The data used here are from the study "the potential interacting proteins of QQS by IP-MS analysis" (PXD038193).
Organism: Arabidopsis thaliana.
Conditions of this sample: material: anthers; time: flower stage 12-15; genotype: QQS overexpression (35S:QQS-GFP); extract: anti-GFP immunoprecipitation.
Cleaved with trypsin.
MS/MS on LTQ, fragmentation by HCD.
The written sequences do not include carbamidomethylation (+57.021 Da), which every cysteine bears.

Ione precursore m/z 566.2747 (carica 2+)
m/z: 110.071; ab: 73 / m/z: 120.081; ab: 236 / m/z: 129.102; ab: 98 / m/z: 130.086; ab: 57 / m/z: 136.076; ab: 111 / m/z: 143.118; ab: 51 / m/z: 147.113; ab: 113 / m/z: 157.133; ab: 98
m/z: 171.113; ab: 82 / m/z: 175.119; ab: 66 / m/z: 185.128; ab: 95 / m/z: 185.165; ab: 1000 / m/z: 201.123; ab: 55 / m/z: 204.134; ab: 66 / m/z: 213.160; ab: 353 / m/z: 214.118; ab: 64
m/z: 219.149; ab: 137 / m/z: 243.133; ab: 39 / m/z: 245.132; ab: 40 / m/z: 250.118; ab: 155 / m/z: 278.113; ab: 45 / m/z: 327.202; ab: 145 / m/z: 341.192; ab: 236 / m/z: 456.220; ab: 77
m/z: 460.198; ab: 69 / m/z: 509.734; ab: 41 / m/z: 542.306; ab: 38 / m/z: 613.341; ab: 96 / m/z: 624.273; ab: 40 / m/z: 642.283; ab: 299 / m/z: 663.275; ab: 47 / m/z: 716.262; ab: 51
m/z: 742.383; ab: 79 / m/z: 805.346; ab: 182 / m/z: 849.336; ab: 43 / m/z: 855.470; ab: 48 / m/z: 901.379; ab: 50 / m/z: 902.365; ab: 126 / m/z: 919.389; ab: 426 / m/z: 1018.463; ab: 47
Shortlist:
1. LVNYGEDHGK - 0.99
Modifications: none
Formula: C49H74N14O17
Theoretical neutral mass: 1130.5356 Da
Error: -0.7 ppm
Intensity explained: 75%
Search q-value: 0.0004
Neutral mass: 1130.535 Da
Cleavage: one end was not made by the enzyme
Residues the ladder does not order: G5-E6
Peak identities: {"Imm-H": 110.071, "y1-H2O": 129.102, "y1-NH3": 130.086, "Imm-Y": 136.076, "y1": 147.113, "a2": 185.165, "y2": 204.134, "b2": 213.160, "internal VN": 214.118, "internal NY-CO": 250.118, "internal NY": 278.113, "b3": 327.202, "y3": 341.192, "y4": 456.220, "y8++": 460.198, "y9++": 509.734, "y6-H2O": 624.273, "y6": 642.283, "y7": 805.346, "y8-H2O": 901.379, "y8-NH3": 902.365, "y8": 919.389, "y9": 1018.463}